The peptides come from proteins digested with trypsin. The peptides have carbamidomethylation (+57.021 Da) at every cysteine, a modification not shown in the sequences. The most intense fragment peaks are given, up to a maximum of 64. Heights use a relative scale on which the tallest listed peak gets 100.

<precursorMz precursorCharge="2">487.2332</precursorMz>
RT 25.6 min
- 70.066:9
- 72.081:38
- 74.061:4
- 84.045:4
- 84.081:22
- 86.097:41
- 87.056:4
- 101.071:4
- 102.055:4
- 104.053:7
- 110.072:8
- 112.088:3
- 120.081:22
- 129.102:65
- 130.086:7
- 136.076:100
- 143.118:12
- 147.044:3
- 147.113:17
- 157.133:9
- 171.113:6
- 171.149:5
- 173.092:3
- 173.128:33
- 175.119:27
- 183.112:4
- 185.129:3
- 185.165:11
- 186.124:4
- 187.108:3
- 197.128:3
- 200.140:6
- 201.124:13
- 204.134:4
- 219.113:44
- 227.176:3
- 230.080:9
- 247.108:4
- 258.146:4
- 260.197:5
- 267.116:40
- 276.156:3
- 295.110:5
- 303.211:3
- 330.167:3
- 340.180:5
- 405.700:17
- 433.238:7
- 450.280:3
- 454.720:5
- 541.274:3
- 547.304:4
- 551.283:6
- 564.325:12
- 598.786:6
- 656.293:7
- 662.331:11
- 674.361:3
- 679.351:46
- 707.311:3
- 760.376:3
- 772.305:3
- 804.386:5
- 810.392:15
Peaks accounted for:
136.076: immonium Y
679.351: y5
267.116: a2
175.119: y1
84.081: immonium K-NH3
120.081: immonium F
405.700: y6^2+
810.392: y6
564.325: y4
662.331: y5-NH3
104.053: immonium M
295.110: b2
340.180: y5^2+
547.304: y4-NH3
87.056: immonium N
112.088: immonium R-NH3
303.211: y2
450.280: y3
Sequence: YMDNFKR - 0.99
Mods: none
Elemental formula: C43H64N12O12S
Calculated monoisotopic mass: 972.4487 Da
Explained intensity: 44%
Order not shown by the fragments: none